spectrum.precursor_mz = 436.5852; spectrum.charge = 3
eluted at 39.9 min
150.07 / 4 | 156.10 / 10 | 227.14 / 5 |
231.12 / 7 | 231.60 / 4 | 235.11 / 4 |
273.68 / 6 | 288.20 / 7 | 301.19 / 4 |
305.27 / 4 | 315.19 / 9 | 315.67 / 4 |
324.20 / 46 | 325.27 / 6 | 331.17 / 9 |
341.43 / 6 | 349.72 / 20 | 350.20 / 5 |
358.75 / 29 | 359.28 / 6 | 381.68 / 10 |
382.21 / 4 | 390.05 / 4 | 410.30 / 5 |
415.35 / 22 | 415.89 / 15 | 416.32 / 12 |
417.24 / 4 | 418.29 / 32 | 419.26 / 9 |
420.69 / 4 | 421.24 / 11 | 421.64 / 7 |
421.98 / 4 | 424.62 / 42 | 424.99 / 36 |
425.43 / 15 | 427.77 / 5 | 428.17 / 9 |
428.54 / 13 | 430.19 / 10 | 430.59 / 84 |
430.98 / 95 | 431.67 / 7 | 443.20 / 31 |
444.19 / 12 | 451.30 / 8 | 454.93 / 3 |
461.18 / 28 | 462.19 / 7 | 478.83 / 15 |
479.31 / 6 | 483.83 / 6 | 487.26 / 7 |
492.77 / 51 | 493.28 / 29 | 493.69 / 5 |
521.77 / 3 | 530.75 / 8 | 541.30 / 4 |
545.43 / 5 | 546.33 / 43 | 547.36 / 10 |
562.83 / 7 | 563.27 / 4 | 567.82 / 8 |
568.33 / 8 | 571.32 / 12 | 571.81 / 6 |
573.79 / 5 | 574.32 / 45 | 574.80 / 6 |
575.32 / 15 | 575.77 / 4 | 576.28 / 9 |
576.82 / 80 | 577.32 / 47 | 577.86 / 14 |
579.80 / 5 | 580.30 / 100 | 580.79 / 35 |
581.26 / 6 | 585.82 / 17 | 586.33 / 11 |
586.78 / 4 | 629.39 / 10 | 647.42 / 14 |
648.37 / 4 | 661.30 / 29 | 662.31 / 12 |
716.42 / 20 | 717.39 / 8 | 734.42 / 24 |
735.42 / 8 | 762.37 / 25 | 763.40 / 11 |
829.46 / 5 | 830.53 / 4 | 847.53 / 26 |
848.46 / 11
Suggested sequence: [+304.2071]-LQTSLHPAH (99%)
Mods: a TMTpro tag on the N-terminus; Precursor error: +1.5 ppm; Cleavages seen: 8 of 8; Measured neutral mass: 1306.734 Da; Termini: one end was not made by the enzyme
What each peak is: y1 156.10 | y2 227.14 | y4++ 231.12 | y3 324.20 | y6++ 331.17 | b4-H2O++ 358.75 | y7++ 381.68 | b5-H2O++ 415.35 | b1 418.29 | b1 13C 419.26 | b5++ 424.62 | precursor-H2O+++ 430.59 | y4 461.18 | y4 13C 462.19 | b6++ 492.77 | b7++ 541.30 | b2 546.33 | b2 13C 547.36 | b8-H2O++ 567.82 | y5 574.32 | b8++ 576.82 | b3-H2O 629.39 | b3 647.42 | b3 13C 648.37 | y6 661.30 | y6 13C 662.31 | b4-H2O 716.42 | b4 734.42 | b4 13C 735.42 | y7 762.37 | y7 13C 763.40 | b5-H2O 829.46 | b5 847.53 | b5 13C 848.46

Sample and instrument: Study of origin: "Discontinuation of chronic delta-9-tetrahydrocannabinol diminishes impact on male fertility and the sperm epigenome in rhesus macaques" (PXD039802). The sample was sourced from Macaca mulatta. Proteolysis: trypsin. The data come from Orbitrap Fusion. Fragment m/z values are accurate only to about 0.5.